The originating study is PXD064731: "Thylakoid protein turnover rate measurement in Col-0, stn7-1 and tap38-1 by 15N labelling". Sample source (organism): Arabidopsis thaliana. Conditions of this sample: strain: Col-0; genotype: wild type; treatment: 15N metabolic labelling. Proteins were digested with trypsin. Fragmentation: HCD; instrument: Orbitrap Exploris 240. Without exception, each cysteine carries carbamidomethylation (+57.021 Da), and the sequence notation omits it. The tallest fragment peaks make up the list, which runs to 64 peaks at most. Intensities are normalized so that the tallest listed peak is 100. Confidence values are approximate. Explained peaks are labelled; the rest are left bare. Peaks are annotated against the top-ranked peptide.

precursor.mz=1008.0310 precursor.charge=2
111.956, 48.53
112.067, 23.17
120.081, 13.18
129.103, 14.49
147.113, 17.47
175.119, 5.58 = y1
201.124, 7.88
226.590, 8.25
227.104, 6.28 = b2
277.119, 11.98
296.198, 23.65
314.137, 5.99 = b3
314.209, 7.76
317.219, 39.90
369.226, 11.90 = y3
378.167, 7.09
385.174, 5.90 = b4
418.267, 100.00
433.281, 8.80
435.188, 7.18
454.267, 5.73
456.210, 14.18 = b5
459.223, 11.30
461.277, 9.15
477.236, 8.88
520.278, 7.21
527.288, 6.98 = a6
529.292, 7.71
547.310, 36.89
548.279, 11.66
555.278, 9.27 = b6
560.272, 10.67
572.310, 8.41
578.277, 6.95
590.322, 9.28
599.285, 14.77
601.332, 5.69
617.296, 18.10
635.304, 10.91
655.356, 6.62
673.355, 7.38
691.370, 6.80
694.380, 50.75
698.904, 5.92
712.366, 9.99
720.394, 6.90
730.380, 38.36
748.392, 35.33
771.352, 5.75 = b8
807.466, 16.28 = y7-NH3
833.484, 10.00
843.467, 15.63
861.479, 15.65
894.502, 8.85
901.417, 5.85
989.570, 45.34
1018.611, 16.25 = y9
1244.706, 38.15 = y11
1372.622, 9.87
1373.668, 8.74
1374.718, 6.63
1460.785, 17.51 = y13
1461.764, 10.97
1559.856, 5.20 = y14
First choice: PESAAVSEPEPPTQILPPR
How sure: 0.99
Modified residues: none
Calculated mass: 2014.0371 Da
Explained intensity: 17%
Bonds covered: 9 of 18
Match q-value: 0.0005
Measured neutral mass: 2014.047 Da
Peptide ends: one end was not made by the enzyme
Order not shown by the fragments: P1-E2, S7-E8, P9-E10, P11-L16